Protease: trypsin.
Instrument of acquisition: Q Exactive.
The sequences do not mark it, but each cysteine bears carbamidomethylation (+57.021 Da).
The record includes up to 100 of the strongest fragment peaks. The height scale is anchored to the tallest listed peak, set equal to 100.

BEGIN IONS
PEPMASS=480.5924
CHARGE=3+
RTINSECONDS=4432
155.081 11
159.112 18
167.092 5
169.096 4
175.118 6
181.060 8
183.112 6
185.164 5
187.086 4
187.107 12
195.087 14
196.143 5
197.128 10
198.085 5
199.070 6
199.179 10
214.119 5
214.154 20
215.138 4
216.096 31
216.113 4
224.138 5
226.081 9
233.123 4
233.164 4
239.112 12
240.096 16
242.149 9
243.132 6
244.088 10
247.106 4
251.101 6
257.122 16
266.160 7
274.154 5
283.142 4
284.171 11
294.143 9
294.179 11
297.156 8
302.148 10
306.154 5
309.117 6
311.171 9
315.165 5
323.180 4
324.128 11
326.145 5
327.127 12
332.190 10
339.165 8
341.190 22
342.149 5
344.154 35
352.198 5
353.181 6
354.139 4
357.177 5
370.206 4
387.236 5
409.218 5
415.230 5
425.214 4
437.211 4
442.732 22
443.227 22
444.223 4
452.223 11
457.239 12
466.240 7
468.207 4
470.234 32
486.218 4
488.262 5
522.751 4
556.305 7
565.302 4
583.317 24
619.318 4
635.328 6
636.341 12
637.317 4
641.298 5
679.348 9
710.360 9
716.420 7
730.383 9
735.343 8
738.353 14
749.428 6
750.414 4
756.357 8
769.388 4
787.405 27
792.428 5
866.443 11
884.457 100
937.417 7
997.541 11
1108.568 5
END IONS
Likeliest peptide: VSQQLPGFIEGHK 99%
Mods: none
Elemental formula: C65H102N18O19
Calculated monoisotopic mass: 1438.7569 Da
Explained intensity: 48%
Bonds covered: 10 of 12
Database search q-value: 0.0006
Measured neutral mass: 1438.755 Da
What each peak is:
159.11,a2
169.10,b2-18
187.11,b2
266.16,y2-18
284.17,y2
297.16,b3-18
302.15,int(PGF)
315.17,b3
323.18,y3-18
324.13,int(EGH)
326.15,int(SQQ-18)
341.19,y3
344.15,int(SQQ)
370.21,int(QQL)
415.23,a4
425.21,b4-18
437.21,int(IEGH)
442.73,y8(2+)
443.23,b4
452.22,y4-18
457.24,int(SQQL)
470.23,y4
556.31,b5
565.30,y5-18
583.32,y5
730.38,y6
769.39,y7-18
787.41,y7
866.44,y8-18
884.46,y8
997.54,y9
1108.57,y10-17